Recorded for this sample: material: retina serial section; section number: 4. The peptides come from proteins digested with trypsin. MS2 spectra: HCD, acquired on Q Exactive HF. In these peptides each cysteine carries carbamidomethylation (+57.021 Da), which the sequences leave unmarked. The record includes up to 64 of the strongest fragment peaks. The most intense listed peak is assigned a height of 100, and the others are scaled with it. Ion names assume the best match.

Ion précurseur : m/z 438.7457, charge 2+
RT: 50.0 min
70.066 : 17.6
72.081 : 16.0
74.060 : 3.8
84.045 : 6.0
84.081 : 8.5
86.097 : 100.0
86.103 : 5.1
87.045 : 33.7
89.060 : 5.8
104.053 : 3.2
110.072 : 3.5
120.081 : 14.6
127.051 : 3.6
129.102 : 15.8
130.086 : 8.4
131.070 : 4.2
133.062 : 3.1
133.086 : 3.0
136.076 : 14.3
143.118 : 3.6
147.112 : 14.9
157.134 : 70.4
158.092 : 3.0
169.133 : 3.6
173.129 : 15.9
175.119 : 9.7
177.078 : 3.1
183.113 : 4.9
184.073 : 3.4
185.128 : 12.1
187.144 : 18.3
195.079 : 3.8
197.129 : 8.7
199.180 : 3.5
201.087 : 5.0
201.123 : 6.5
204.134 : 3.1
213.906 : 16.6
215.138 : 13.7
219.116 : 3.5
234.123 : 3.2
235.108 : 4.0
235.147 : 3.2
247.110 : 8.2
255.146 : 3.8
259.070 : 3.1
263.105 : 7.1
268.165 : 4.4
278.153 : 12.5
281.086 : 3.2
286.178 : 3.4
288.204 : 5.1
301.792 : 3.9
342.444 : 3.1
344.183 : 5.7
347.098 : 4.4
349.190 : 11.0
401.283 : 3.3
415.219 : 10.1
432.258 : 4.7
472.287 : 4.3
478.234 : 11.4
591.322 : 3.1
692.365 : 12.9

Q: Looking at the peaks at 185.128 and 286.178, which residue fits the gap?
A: It works out to 101.050, which fits threonine (T) (residue mass 101.048).

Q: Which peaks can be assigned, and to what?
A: 147.112: y1 +K | 278.153: y2 +M | 349.190: y3 +A | 478.234: y4 +E | 591.322: y5 +I | 692.365: y6 +T | 185.128: b2 +AI | 286.178: b3 +T | 129.102: y1-H2O | 130.086: y1-NH3 | 268.165: b3-H2O | 157.134: a2 | 187.144: internal-IT-CO | 197.129: internal-IT-H2O | 201.087: internal-EA | 215.138: internal-IT | 344.183: internal-TIE | 415.219: internal-TIEA | 74.060: immonium T | 84.045: immonium E-H2O | 84.081: immonium K-NH3 | 86.097: immonium L/I | 104.053: immonium M

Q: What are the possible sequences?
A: {"AITIEAMK": 0.99}

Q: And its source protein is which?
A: Importin subunit beta-1 (Kpnb1, P70168, Mus musculus), residues 262 to 269; the same sequence is also encoded elsewhere (other genes: 1).

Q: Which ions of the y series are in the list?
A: y1, y2, y3, y4, y5 and y6.